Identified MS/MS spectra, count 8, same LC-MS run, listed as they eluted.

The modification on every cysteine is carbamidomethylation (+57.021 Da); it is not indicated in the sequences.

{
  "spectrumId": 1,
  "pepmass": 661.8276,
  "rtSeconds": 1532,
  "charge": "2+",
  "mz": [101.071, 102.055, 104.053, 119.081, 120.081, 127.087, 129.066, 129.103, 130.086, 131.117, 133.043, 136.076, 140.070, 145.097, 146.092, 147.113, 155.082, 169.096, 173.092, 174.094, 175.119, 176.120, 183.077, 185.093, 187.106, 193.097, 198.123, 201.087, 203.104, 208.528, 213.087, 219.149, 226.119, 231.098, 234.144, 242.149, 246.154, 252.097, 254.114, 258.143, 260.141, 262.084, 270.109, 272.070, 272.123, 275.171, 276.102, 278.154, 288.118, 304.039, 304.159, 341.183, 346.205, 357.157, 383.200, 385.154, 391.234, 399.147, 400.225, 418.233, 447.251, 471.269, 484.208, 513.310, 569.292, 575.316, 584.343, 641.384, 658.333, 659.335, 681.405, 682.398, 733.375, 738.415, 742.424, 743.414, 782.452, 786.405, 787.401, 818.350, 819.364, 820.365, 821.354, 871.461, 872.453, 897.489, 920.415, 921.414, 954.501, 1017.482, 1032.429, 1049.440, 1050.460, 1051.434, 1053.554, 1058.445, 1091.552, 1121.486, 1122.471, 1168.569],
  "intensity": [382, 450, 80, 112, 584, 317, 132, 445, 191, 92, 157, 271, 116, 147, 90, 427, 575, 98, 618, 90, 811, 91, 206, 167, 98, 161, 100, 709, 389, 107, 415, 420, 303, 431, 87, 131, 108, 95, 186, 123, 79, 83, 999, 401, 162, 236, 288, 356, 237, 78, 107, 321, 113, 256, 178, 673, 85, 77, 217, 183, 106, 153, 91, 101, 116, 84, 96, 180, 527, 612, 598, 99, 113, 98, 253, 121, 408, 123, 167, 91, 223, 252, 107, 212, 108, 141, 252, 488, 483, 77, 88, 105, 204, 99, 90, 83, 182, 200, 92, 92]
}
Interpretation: GPDVGDTPAPAVAR
How sure: 90%
Peak labels:
- a2, 127.087
- b2, 155.082
- y1, 175.119
- y1+i, 176.120
- internal AVA, 242.149
- y2, 246.154
- b3-H2O, 252.097
- b3, 270.109
- internal DVG, 272.123
- internal PDVGD, 484.208
- y5, 513.310
- y7, 681.405
- y8, 782.452
- y10, 954.501

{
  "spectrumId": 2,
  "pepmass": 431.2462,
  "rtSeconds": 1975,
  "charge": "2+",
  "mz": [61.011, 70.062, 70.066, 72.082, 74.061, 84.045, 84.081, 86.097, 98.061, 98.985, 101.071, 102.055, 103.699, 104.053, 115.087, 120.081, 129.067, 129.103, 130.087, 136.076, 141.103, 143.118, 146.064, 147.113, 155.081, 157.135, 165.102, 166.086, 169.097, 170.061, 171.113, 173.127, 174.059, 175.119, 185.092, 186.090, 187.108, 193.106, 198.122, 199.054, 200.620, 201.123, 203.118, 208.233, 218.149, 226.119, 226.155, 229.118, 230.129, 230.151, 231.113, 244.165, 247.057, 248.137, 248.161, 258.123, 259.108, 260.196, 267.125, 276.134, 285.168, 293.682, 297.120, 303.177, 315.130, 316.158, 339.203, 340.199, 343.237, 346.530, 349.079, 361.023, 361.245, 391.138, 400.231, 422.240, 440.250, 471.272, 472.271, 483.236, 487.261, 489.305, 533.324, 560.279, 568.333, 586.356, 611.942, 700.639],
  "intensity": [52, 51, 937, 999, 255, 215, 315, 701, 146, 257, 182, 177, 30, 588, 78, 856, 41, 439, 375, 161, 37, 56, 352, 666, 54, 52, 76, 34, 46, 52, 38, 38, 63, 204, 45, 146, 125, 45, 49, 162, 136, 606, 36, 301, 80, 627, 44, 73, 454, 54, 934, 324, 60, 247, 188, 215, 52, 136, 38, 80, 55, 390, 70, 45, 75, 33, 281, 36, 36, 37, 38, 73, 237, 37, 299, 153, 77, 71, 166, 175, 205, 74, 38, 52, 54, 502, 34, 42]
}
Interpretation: QFPQLTK
How sure: 95%
Peak labels:
- Imm-P, 70.066
- Imm-T, 74.061
- Imm-Q-NH3, 84.045
- Imm-K-NH3, 84.081
- Imm-L/I, 86.097
- a1, 101.071
- Imm-F, 120.081
- y1-H2O, 129.103
- y1-NH3, 130.087
- y1, 147.113
- y2-H2O, 230.151
- a2, 248.137
- y2, 248.161
- b2-H2O, 258.123
- b2-NH3, 259.108
- b2, 276.134
- y5-NH3(2+), 285.168
- y5(2+), 293.682
- internal PQL, 339.203
- y3-H2O, 343.237
- y3, 361.245
- precursor-H2O(2+), 422.240
- internal PQLT, 440.250
- b4-H2O, 483.236
- y4, 489.305
- y5, 586.356

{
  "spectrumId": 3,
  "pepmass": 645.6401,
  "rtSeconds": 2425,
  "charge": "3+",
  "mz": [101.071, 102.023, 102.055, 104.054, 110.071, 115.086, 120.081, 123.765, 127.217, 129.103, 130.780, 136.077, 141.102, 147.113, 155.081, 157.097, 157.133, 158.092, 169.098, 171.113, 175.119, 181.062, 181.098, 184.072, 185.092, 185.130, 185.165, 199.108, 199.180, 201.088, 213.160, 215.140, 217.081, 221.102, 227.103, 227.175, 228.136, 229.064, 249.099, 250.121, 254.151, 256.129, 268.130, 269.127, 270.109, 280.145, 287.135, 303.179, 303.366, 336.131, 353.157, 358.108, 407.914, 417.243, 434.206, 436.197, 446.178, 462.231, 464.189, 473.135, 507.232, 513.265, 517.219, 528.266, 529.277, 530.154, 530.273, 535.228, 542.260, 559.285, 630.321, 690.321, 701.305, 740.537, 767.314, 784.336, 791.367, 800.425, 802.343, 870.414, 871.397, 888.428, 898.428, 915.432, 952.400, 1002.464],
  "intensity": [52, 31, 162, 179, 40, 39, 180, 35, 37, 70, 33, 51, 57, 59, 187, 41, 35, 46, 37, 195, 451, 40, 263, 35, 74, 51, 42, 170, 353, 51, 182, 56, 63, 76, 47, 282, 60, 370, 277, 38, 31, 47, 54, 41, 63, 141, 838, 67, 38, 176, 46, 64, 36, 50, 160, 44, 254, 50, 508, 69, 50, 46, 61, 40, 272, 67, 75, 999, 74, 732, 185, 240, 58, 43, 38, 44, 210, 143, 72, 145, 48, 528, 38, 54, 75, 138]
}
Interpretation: (-17.03)-QHSQAPSTLNPTMPASER
How sure: 99%
Peak labels:
- Imm-Q, 101.071
- Imm-E, 102.055
- Imm-M, 104.054
- Imm-H, 110.071
- internal AP-CO, 141.102
- internal PS-CO, 157.097
- y1-NH3, 158.092
- internal AP, 169.098
- internal PT-CO, 171.113
- y1, 175.119
- internal PT-H2O, 181.098
- internal PS, 185.092
- internal PT, 199.108
- internal TL, 215.140
- internal SE, 217.081
- a2, 221.102
- internal LN, 228.136
- b2, 249.099
- internal APS, 256.129
- y5(2+), 280.145
- y2-NH3, 287.135
- b3, 336.131
- internal HSQ, 353.157
- y8-NH3(2+), 436.197
- b4-H2O, 446.178
- y4, 462.231
- b4, 464.189
- a5, 507.232
- internal PSTLN, 513.265
- b5-H2O, 517.219
- b5, 535.228
- y5-NH3, 542.260
- y5, 559.285
- y6, 690.321
- b7-H2O, 701.305
- y7, 791.367
- b8-H2O, 802.343
- y8-H2O, 870.414
- y8-NH3, 871.397
- y8, 888.428
- b9-H2O, 915.432
- y9, 1002.464

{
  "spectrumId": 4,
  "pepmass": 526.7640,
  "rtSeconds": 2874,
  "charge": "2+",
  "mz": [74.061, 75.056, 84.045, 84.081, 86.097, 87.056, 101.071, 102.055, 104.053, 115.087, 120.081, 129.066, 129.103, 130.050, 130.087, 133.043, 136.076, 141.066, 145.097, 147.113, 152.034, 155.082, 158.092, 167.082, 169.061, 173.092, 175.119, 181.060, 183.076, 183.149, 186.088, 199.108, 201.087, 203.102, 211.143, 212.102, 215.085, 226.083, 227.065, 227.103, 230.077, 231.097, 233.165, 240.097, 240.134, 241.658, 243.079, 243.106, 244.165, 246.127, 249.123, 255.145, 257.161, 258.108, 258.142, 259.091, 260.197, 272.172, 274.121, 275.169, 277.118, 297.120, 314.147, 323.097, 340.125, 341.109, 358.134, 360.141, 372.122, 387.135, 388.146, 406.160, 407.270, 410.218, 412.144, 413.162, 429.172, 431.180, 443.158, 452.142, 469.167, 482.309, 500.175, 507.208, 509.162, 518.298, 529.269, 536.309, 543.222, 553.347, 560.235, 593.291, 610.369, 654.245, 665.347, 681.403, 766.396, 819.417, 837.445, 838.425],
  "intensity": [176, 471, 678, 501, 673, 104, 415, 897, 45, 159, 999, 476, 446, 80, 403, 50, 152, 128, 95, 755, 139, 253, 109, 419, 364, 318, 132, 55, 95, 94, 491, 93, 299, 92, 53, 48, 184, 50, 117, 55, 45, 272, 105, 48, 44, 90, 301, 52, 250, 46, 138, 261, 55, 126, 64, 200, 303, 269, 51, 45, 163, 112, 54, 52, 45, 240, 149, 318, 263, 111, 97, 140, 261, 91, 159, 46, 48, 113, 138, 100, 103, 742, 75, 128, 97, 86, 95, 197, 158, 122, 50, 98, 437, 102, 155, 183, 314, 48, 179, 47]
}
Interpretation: (-17.03)-QMEAGAPLPR
How sure: 99%
Peak labels:
- a1, 84.045
- Imm-L/I, 86.097
- Imm-Q, 101.071
- Imm-E, 102.055
- Imm-M, 104.053
- y1-NH3, 158.092
- y1, 175.119
- a2, 215.085
- internal EAG-H2O, 240.097
- b2, 243.079
- y2-NH3, 255.145
- internal EAG, 258.108
- y2, 272.172
- b3, 372.122
- b4, 443.158
- y4, 482.309
- b5, 500.175
- y5, 553.347
- y6, 610.369
- y7, 681.403
Probably mixed in: GQQDNAGAATEEFIK, 3+, precursor 526.92. Ions: y1 147.113, b2 186.088, y2 260.197, b3 314.147, b4 429.172, y4 536.309, y5 665.347, y6 766.396

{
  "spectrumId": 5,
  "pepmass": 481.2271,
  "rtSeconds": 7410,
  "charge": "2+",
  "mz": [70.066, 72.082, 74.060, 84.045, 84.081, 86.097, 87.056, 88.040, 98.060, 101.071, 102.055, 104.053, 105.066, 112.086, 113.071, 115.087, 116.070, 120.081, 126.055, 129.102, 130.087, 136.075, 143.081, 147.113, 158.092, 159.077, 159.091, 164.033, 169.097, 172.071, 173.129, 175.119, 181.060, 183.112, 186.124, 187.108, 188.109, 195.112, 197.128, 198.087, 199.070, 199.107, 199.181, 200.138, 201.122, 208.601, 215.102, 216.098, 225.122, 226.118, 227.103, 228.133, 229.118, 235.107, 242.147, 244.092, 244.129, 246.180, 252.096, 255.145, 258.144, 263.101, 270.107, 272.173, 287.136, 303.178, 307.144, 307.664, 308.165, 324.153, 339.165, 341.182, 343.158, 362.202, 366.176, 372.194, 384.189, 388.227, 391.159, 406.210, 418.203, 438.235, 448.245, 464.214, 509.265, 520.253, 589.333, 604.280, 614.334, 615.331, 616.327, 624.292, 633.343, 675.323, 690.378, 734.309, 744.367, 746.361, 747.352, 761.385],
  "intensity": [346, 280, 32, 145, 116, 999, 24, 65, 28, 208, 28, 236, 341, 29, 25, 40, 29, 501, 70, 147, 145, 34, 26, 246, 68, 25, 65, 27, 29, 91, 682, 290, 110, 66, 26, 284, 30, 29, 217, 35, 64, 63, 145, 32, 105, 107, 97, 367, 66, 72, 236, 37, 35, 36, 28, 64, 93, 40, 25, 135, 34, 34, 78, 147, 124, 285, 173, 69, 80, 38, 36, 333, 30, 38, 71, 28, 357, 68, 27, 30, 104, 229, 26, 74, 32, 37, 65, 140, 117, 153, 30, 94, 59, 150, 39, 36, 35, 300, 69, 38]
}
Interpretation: SQAAWDAGR
How sure: 99%
Peak labels:
- Imm-Q-NH3, 84.045
- Imm-D, 88.040
- Imm-Q, 101.071
- Imm-R-NH3, 112.086
- y1-NH3, 158.092
- Imm-W, 159.091
- y1, 175.119
- b2-H2O, 198.087
- b2-NH3, 199.070
- b2, 216.098
- b3-NH3, 270.107
- b3, 287.136
- y3, 303.178
- y4, 418.203
- y5, 604.280
- y6, 675.323
- y7, 746.361

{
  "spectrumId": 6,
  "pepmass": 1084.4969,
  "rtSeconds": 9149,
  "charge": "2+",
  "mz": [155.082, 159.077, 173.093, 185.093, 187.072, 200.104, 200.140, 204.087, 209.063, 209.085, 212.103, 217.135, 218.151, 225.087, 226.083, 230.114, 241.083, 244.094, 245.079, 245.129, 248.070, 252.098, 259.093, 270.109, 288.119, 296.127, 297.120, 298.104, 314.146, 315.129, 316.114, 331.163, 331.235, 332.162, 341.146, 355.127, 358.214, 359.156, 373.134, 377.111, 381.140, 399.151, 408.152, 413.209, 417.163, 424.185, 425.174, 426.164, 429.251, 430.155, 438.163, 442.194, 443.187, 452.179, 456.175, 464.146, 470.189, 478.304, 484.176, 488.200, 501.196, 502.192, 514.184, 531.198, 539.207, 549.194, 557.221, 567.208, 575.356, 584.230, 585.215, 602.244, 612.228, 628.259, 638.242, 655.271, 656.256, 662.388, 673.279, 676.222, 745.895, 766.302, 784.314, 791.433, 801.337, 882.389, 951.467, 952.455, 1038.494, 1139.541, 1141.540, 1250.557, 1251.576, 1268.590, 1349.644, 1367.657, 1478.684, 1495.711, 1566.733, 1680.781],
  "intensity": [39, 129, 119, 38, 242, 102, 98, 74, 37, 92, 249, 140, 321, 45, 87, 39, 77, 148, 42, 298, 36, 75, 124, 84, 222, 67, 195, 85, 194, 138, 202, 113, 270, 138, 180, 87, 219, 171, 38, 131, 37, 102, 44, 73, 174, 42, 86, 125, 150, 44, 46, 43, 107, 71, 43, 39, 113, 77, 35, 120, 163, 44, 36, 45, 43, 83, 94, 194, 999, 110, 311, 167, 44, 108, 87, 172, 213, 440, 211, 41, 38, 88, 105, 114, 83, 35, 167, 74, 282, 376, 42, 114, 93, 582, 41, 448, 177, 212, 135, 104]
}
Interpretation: ATGEENAQVETSCESPFLAK
How sure: 99%
Peak labels:
- b2-H2O, 155.082
- internal TG, 159.077
- b2, 173.093
- internal SP, 185.093
- internal GE, 187.072
- internal AQ, 200.104
- y2-H2O, 200.140
- b3-H2O, 212.103
- internal PF-CO, 217.135
- y2, 218.151
- internal EN-H2O, 226.083
- b3, 230.114
- internal EE-H2O, 241.083
- internal EN, 244.094
- internal PF, 245.129
- internal SC, 248.070
- internal EE, 259.093
- internal TGE-H2O, 270.109
- internal TGE, 288.119
- internal ENA-H2O, 297.120
- internal GEE-H2O, 298.104
- internal NAQ, 314.146
- internal ENA, 315.129
- internal GEE, 316.114
- a4, 331.163
- y3, 331.235
- internal SPF, 332.162
- b4-H2O, 341.146
- internal EEN-H2O, 355.127
- internal PFL, 358.214
- b4, 359.156
- internal EEN, 373.134
- internal SCE, 377.111
- internal TGEE, 417.163
- internal PFLA, 429.251
- internal GEEN, 430.155
- internal ENAQ, 443.187
- internal SCES, 464.146
- b5-H2O, 470.189
- y4, 478.304
- b5, 488.200
- y5, 575.356
- b6-H2O, 584.230
- b6-NH3, 585.215
- b6, 602.244
- b7-H2O, 655.271
- b7-NH3, 656.256
- y6, 662.388
- b7, 673.279
- b8-NH3, 784.314
- y7, 791.433
- b8, 801.337
- b9-H2O, 882.389
- y8, 951.467
- y9, 1038.494
- y10, 1139.541
- y11, 1268.590
- y12-H2O, 1349.644
- y12, 1367.657
- y13-NH3, 1478.684
- y13, 1495.711
- y14, 1566.733
- y15, 1680.781

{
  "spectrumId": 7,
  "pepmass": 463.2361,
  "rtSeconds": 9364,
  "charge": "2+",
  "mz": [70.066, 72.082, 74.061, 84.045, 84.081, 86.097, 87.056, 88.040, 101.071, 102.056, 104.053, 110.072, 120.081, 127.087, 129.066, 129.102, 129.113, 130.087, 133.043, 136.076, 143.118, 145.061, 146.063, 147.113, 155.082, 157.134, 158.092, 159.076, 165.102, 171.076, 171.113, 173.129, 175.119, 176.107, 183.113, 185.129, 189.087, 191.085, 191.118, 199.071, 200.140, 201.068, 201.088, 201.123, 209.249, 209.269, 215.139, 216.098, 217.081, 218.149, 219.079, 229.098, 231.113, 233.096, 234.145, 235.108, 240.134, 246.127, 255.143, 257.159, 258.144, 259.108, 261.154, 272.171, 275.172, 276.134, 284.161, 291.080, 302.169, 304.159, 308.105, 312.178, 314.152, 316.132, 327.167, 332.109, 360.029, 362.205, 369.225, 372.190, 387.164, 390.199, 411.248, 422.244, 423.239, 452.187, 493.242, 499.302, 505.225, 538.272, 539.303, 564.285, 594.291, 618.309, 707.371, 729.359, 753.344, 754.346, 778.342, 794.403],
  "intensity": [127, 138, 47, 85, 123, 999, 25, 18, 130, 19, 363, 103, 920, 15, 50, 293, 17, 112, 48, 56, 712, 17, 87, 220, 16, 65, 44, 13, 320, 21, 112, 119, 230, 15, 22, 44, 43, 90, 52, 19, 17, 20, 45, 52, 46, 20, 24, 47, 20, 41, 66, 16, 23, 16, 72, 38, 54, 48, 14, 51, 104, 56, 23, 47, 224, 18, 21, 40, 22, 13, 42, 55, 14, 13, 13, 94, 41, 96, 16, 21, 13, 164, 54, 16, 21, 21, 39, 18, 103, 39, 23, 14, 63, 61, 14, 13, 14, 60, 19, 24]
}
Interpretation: MSLTMSQK
How sure: 90%
Peak labels:
- Imm-T, 74.061
- Imm-Q-NH3, 84.045
- Imm-K-NH3, 84.081
- Imm-L/I, 86.097
- Imm-Q, 101.071
- Imm-M, 104.053
- y1-H2O, 129.102
- y1-NH3, 130.087
- y1, 147.113
- a2, 191.085
- b2-H2O, 201.068
- b2, 219.079
- y2-H2O, 257.159
- y2-NH3, 258.144
- y2, 275.172
- internal SLT-H2O, 284.161
- internal SLT, 302.169
- b3-H2O, 314.152
- y3, 362.205
- y4, 493.242
- y5, 594.291
- y6, 707.371
- y7, 794.403

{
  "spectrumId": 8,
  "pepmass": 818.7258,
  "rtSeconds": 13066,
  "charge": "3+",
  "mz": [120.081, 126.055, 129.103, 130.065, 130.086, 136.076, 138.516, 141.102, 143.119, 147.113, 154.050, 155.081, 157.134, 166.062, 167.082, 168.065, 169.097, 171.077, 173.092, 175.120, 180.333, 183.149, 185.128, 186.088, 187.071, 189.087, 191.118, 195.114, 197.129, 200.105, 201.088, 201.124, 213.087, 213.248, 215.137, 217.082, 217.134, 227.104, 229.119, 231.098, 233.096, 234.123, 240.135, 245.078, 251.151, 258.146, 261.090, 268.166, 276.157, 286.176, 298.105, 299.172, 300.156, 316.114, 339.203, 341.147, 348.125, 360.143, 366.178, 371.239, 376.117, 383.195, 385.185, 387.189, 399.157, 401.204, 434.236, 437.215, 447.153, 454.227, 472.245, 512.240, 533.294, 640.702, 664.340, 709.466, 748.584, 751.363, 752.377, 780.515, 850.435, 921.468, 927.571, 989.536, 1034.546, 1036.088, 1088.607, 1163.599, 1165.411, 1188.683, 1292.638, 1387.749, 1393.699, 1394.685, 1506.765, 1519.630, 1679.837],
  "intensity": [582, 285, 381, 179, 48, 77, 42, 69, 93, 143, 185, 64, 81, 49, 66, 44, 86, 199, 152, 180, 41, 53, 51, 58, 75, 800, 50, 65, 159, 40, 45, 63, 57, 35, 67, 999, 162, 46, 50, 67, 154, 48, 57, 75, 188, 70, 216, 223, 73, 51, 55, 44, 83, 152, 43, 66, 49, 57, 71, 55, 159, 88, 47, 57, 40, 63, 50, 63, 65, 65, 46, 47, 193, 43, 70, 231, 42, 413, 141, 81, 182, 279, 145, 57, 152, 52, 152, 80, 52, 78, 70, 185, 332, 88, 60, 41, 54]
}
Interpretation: SEMEDALTAITEELAVSMKEEK
How sure: 99%
Peak labels:
- y1-H2O, 129.103
- y1-NH3, 130.086
- y1, 147.113
- a2, 189.087
- b2, 217.082
- y2-H2O, 258.146
- internal ALT-H2O, 268.166
- y2, 276.157
- internal ALT, 286.176
- internal EDA-H2O, 298.105
- internal DAL, 300.156
- internal EDA, 316.114
- b3, 348.125
- internal TEE, 360.143
- internal MED, 376.117
- y3-H2O, 387.189
- internal DALT, 401.204
- internal MEDA, 447.153
- y4, 533.294
- y5, 664.340
- y6, 751.363
- y7, 850.435
- y8, 921.468
- y9, 1034.546
- y10, 1163.599
- y11, 1292.638
- y12, 1393.699
- y13, 1506.765

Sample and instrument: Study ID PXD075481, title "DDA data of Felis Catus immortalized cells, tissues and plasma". Source organism: Felis catus. Resource study building a PeptideAtlas of the domestic cat proteome from immortalized feline cell lines, several tissues and serum using DDA proteomics. Tissues come from a single healthy cat, acquired as technical replicate runs; the aim is identification coverage, not comparison between groups. Conditions of this sample: material: brain tissue; health: healthy. Proteins were digested with trypsin. Data were collected with HCD fragmentation on Q Exactive HF.